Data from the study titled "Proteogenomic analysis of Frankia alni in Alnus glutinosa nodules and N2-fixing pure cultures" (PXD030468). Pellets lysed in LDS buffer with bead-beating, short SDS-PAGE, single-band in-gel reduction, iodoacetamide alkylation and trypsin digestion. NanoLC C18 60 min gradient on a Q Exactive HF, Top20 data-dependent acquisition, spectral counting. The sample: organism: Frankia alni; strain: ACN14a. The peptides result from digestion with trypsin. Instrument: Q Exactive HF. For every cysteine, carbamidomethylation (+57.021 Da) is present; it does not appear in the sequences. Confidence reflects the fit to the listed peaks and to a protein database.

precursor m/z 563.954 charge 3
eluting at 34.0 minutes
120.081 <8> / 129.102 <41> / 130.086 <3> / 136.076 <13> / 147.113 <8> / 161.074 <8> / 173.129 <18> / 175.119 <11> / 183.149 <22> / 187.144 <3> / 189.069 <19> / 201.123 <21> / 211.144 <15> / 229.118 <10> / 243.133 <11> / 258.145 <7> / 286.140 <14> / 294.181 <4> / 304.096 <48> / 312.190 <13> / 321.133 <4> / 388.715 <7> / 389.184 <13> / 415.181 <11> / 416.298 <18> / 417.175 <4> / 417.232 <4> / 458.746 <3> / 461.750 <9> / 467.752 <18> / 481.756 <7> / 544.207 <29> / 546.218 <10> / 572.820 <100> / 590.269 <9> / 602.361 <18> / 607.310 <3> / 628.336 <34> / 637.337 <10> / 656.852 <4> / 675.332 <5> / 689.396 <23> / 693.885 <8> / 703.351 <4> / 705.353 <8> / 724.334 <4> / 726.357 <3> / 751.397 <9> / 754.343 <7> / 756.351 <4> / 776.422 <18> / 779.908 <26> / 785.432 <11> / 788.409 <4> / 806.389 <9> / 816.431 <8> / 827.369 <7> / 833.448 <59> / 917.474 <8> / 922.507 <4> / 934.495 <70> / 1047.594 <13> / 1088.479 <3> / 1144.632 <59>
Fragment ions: 304.10 [b3+], 129.10 [y1-H2O+], 628.34 [y12-H2O++], 779.91 [y15++], 189.07 [b2+], 602.36 [y5+], 416.30 [y3+], 286.14 [int(GDI)], 312.19 [int(ITP)], 389.18 [a4+], 415.18 [int(N[+0.9840]GEI)], 637.34 [y12++], 751.40 [y14++], 147.11 [y1+], 161.07 [a2+], 693.89 [y13++], 294.18 [int(ITP-H2O)], 417.18 [b4+], 130.09 [y1-NH3+], 1088.48 [b11+]
Candidate: MGDITPLTGSN[+0.9840]GEIRK
Probability: 90%
Modified residues: deamidation on N11 | Formula: C70H120N20O26S | Calculated mass: 1688.8403 Da | Bond coverage: 7 of 15 | Measured neutral mass: 1688.840 Da